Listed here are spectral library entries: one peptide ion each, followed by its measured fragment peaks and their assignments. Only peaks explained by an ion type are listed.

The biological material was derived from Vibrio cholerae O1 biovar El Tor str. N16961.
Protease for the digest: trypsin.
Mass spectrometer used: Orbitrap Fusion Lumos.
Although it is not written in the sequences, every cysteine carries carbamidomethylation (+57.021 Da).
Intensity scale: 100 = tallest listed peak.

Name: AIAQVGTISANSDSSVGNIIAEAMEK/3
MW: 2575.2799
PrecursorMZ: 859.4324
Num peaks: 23
129.102 60 y1-H2O
130.086 17 y1-NH3
147.113 34 y1
157.134 52 a2
185.128 48 b2
258.145 14 y2-H2O
276.156 18 y2
285.155 16 int QVG
384.229 28 b4
407.195 20 y3
478.233 42 y4
483.292 22 b5
607.273 22 y5
623.351 15 b7-H2O
678.310 53 y6
791.398 63 y7
841.484 15 b9
904.482 15 y8
912.504 14 b10
1018.512 17 y9
1075.545 100 y10
1174.612 22 y11
1348.668 15 y13
Confidence in the match: 99%

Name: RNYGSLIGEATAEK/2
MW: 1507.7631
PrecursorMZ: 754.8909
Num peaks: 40
102.055 19 imm. E
129.103 75 y1-H2O
130.087 43 y1-NH3
136.076 13 imm. Y
147.113 81 y1
173.092 26 int AT
187.072 20 int GE
258.108 11 int GEA
258.145 73 y2-H2O
276.156 47 y2
347.193 54 y3
402.724 11 b7++
431.231 13 b8++
448.241 33 y4
491.232 11 b4
495.754 22 b9++
519.280 30 y5
572.789 16 b11-H2O++
578.265 12 b5
581.797 10 b11++
663.356 16 a6
691.354 63 b6
705.343 38 y7
745.885 37 precursor-H2O++
746.380 62 precursor-NH3++
776.441 30 a7
804.437 98 b7
861.458 45 b8
962.505 24 a9
973.471 11 b9-NH3
990.501 100 b9
1033.541 29 a10
1061.540 46 b10
1134.590 28 a11
1144.580 19 b11-H2O
1162.587 39 b11
1205.625 39 a12
1233.625 45 b12
1334.667 23 y13-H2O
1362.672 51 b13
Confidence in the match: 99%